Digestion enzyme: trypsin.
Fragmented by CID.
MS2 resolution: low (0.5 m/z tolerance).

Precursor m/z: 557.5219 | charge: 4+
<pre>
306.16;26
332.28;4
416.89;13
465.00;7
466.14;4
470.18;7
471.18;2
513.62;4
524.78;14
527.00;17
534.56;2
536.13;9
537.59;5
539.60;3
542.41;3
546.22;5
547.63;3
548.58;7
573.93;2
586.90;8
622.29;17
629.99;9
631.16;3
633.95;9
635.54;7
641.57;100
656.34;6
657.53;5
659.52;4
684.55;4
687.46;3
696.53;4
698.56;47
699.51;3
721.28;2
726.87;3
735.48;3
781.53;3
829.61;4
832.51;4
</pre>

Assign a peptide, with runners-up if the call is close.
RTPDGEFRDIAHPINSDMR, 0.99

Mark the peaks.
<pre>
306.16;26 y2
332.28;4 unassigned
416.89;13 y7(2+)
465.00;7 unassigned
466.14;4 unassigned
470.18;7 b4
471.18;2 b4 13C
513.62;4 unassigned
524.78;14 y13(3+)
527.00;17 unassigned
534.56;2 unassigned
536.13;9 b14(3+)
537.59;5 unassigned
539.60;3 unassigned
542.41;3 unassigned
546.22;5 unassigned
547.63;3 unassigned
548.58;7 unassigned
573.93;2 unassigned
586.90;8 y15(3+)
622.29;17 y5
629.99;9 b11(2+)
631.16;3 unassigned
633.95;9 unassigned
635.54;7 unassigned
641.57;100 b17(3+)
656.34;6 b6
657.53;5 unassigned
659.52;4 unassigned
684.55;4 unassigned
687.46;3 unassigned
696.53;4 unassigned
698.56;47 b12(2+)
699.51;3 unassigned
721.28;2 unassigned
726.87;3 unassigned
735.48;3 y6
781.53;3 unassigned
829.61;4 unassigned
832.51;4 y7
</pre>

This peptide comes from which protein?
Putative septation protein SpoVG (spoVG, A6QEF1), residues 51 to 69.

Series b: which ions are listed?
b4, b6, b11, b12, b14 and b17.

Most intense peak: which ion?
m/z 641.57, ion b17(3+), the first 17 residues (RTPDGEFRDIAHPINSD), charge 3+.

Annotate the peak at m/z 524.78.
m/z 524.78 is labelled y13(3+), which refers to the last 13 residues (FRDIAHPINSDMR), charge 3+.